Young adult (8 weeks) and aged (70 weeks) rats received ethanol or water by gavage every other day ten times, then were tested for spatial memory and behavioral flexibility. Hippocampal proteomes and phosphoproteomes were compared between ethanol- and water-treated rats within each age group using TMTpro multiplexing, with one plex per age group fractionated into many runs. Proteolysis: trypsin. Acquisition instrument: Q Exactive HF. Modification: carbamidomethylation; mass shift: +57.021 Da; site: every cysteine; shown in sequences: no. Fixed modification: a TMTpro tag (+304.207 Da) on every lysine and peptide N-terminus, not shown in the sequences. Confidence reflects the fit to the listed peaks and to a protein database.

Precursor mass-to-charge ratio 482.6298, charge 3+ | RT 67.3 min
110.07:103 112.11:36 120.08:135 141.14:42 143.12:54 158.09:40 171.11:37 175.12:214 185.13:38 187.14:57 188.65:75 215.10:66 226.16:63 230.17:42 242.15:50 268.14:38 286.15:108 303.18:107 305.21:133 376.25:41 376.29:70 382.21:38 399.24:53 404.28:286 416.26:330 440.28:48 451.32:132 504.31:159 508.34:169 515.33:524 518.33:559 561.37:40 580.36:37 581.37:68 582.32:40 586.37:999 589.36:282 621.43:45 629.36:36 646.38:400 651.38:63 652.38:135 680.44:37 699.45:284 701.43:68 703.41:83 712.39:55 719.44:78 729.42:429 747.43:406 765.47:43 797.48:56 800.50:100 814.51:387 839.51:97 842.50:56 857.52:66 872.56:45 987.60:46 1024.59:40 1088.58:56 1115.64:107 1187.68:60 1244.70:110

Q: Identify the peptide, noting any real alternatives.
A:
- VNAGTLAVLQR [99%]

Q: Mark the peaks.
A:
y1: 175.12
y2: 303.18
y3: 416.26
y4: 515.33
y5: 586.37
y6: 699.45
y7: 800.50
y8: 857.52
b1: 404.28
b2: 518.33
b3: 589.36
b4: 646.38
b5: 747.43
y1-NH3: 158.09
y2-NH3: 286.15
y3-NH3: 399.24
y8-H2O: 839.51
y10-H2O: 1024.59
b4-NH3: 629.36
b5-H2O: 729.42
b6-H2O: 842.50
a1: 376.29
a3: 561.37
a5: 719.44
AV-CO internal: 143.12
AV internal: 171.11
LA internal: 185.13
LQ internal: 242.15
cleaved tag: 305.21